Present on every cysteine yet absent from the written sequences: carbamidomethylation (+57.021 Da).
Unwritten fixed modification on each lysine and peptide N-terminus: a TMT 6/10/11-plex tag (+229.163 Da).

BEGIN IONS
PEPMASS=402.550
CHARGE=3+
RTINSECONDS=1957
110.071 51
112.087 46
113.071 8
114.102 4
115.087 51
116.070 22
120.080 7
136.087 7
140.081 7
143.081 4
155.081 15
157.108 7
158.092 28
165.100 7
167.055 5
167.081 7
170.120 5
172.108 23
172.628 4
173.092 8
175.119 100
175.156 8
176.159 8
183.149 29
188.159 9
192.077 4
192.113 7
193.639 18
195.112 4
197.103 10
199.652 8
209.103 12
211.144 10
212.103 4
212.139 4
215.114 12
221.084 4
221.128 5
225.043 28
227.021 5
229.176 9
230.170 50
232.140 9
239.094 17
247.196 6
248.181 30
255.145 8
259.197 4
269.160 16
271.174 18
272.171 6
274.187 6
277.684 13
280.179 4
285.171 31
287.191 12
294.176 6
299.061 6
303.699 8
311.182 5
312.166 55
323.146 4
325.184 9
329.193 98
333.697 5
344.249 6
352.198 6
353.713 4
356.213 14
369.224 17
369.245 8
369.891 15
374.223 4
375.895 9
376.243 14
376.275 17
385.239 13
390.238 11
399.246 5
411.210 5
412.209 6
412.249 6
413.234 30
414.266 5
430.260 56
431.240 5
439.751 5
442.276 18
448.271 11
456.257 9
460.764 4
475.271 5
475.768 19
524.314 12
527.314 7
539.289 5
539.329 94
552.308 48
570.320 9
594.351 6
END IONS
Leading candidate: GS[+79.9663]GRPLPGR (99%)
Modified residues: phosphorylation on S2
Molecular formula: C45[13C]4H86N16[15N]O16P
Matched intensity: 42%
Backbone bonds with an ion: 6 of 8
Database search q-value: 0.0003
Source protein: Nucleolar protein 9 (NOP9, Q86U38)
Protein's organism: Homo sapiens
Residues the ladder does not order: S2-R4
Annotation: Imm-R-NH3 = 112.087 | y1-H2O = 157.108 | y1-NH3 = 158.092 | y3^2 = 165.100 | y1 = 175.119 | y2-NH3 = 215.114 | intact tag = 230.170 | y2 = 232.140 | a1 = 259.197 | b4-H3PO4^2 = 285.171 | b1 = 287.191 | y3-H2O = 311.182 | y3-NH3 = 312.166 | y3 = 329.193 | b5-H3PO4^2 = 333.697 | b2-H3PO4 = 356.213 | precursor-H3PO4^3 = 369.891 | b6-H3PO4^2 = 390.238 | b3-H3PO4 = 413.234 | y4 = 442.276 | y5 = 539.329

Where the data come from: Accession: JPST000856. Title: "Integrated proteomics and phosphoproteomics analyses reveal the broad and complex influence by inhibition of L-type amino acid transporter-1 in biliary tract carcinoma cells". Organism of origin: Homo sapiens. Four biliary tract cancer cell lines were treated with the LAT1-specific inhibitor JPH203 to examine changes in protein expression and phosphorylation signalling. Treated and control samples of each cell line were labelled with tandem mass tags and analysed as whole proteome and as IMAC-enriched phosphoproteome, each labelled set split into several fractions. Sample details: strain: KKU-100; material: biliary tract cancer cells; extract: IMAC phosphopeptide enrichment. Protease: trypsin. Tandem mass spectra were obtained on Q Exactive.